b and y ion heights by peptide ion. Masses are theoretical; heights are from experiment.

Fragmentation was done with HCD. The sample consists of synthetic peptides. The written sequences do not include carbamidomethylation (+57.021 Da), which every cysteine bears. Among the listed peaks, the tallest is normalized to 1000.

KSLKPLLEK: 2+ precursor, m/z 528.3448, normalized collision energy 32
  (147.113,507) "y1"
  (216.134,87) "b2"
  (276.155,261) "y2"
  (329.218,130) "b3"
  (364.239,29) "y6++"
  (389.239,145) "y3"
  (390.771,14) "b7++"
  (420.781,14) "y7++"
  (455.292,87) "b8++"
  (457.313,246) "b4"
  (464.297,319) "y8++"
  (502.324,58) "y4"
  (599.376,1000) "y5"
  (667.450,58) "b6"
  (727.471,261) "y6"
  (780.534,174) "b7"
  (840.555,319) "y7"
  (909.577,348) "b8"
  (927.587,826) "y8"

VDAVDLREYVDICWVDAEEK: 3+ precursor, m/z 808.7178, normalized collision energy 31
  (147.113,390) "y1"
  (215.103,1000) "b2"
  (276.155,380) "y2"
  (286.140,920) "b3"
  (385.208,80) "b4"
  (405.198,100) "y3"
  (476.235,650) "y4"
  (591.262,800) "y5"
  (638.314,140) "b11++"
  (690.330,970) "y6"
  (876.410,980) "y7"
  (898.463,120) "b8"
  (962.959,90) "y15++"
  (1020.473,240) "y16++"
  (1036.440,610) "y8"
  (1061.526,650) "b9"
  (1105.525,270) "y18++"
  (1149.525,300) "y9"
  (1160.595,280) "b10"
  (1163.039,90) "y19++"
  (1264.551,140) "y10"
  (1275.622,690) "b11"
  (1388.706,270) "b12"

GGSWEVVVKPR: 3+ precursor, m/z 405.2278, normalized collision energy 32
  (115.050,260) "b2"
  (175.119,130) "y1"
  (200.637,20) "y3++"
  (202.082,70) "b3"
  (250.171,90) "y4++"
  (272.172,600) "y2"
  (299.705,220) "y5++"
  (349.240,240) "y6++"
  (400.267,590) "y3"
  (413.761,320) "y7++"
  (499.335,1000) "y4"
  (506.801,230) "y8++"
  (550.317,40) "y9++"
  (598.404,770) "y5"
  (697.472,560) "y6"
  (826.515,340) "y7"